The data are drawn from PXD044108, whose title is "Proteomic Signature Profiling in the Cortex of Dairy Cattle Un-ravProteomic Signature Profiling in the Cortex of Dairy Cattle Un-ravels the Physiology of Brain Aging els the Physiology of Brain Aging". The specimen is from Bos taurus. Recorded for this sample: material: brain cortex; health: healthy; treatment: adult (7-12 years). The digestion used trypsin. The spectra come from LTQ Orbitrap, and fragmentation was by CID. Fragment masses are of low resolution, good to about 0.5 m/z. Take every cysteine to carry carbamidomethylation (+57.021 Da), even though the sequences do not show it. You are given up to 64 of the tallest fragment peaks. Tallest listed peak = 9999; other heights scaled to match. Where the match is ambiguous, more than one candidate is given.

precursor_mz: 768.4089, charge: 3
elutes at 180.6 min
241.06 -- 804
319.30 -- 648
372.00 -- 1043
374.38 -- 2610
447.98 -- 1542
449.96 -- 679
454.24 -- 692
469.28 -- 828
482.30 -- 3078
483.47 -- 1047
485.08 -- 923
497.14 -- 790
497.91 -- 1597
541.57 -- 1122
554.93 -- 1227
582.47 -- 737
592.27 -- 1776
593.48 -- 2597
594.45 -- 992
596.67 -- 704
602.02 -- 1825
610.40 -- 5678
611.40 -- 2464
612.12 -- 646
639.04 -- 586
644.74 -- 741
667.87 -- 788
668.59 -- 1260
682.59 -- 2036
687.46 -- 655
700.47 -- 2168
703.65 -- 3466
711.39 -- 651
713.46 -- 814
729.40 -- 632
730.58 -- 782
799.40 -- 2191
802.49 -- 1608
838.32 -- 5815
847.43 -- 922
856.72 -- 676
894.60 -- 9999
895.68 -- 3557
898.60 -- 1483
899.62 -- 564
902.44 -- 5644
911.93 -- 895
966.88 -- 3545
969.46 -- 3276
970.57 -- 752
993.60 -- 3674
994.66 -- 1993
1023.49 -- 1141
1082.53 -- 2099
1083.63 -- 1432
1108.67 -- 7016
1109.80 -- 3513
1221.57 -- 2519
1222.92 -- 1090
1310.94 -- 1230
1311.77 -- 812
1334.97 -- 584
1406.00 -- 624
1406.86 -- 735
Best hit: (+42.01)-SELEKAVVALIDVFHQYSGR
Conf.: 99%
Modifications: acetylation on the N-terminus
Chemical formula: C104H163N27O32
Mass error: +4.0 ppm
Protein's organism: Bos taurus
Precursor neutral mass: 2302.205 Da
Peaks accounted for: b(2)-H2O 241.06, y(3) 319.30, y(6) 2+ 374.38, y(7) 2+ 447.98, b(8) 2+ 449.96, y(4) 482.30, y(4) 13C 483.47, y(9) 2+ 554.93, y(5)-H2O 592.27, y(5)-NH3 593.48, y(5)-NH3 13C 594.45, y(16) 3+ 602.02, y(5) 610.40, y(11) 2+ 667.87, y(18) 3+ or b(6)-H2O 682.59, b(6) 700.47, y(12) 2+ 703.65, y(6)-H2O 729.40, b(7) 799.40, y(14) 2+ 802.49, y(15) 2+ 838.32, b(15) 2+ 847.43, y(7) 894.60, y(7) 13C 895.68, b(8) 898.60, b(8) 13C 899.62, y(16) 2+ 902.44, b(16) 2+ 911.93, y(17) 2+ 966.88, b(9) 969.46, b(9) 13C 970.57, y(8) 993.60, y(8) 13C 994.66, y(18) 2+ 1023.49, b(10) 1082.53, b(10) 13C 1083.63, y(9) 1108.67, y(9) 13C 1109.80, y(10) 1221.57, b(12) 1310.94, b(12) 13C 1311.77, y(11) 1334.97, y(12) 1406.00